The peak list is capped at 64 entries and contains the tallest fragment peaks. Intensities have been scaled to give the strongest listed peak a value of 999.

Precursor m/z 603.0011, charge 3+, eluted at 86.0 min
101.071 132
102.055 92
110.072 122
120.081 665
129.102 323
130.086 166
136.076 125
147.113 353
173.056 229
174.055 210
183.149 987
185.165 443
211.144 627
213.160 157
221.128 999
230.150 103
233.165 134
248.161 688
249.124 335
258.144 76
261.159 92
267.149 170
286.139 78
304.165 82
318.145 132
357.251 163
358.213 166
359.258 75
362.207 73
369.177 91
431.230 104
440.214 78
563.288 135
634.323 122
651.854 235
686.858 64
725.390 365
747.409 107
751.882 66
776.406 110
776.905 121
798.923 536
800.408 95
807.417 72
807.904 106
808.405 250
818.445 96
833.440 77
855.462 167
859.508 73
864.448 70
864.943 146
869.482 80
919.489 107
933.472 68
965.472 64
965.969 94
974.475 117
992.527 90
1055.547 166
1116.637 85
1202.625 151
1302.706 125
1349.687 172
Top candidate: PLFFGEGTVLRQVDTK, probability 0.99
Modified residues: none | Formula: C83H131N21O24 | Theoretical neutral mass: 1805.9676 Da | Precursor mass error: +7.7 ppm | Intensity explained: 54% | Backbone bonds with an ion: 8 of 15 | Protein match: Cytosolic purine 5'-nucleotidase (Nt5c2, Q3V1L4) | Species: Mus musculus
Marked peaks: Imm-Q (101.071) | Imm-E (102.055) | Imm-F (120.081) | y1-H2O (129.102) | y1-NH3 (130.086) | y1 (147.113) | a2 (183.149) | internal VL-CO (185.165) | b2 (211.144) | internal VL (213.160) | y2-H2O (230.150) | internal LF-CO (233.165) | y2 (248.161) | internal GTV (258.144) | internal LF (261.159) | b3 (358.213) | y12²⁺ (651.854) | y13²⁺ (725.390) | y14²⁺ (798.923) | y15²⁺ (855.462) | y7 (859.508) | y10 (1116.637) | y12 (1302.706)

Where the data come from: Derived from Mus musculus. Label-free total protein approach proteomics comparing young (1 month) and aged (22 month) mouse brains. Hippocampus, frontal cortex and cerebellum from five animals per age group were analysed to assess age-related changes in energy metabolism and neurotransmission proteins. Digestion enzyme: trypsin. The spectra come from Q Exactive HF, and fragmentation was by HCD.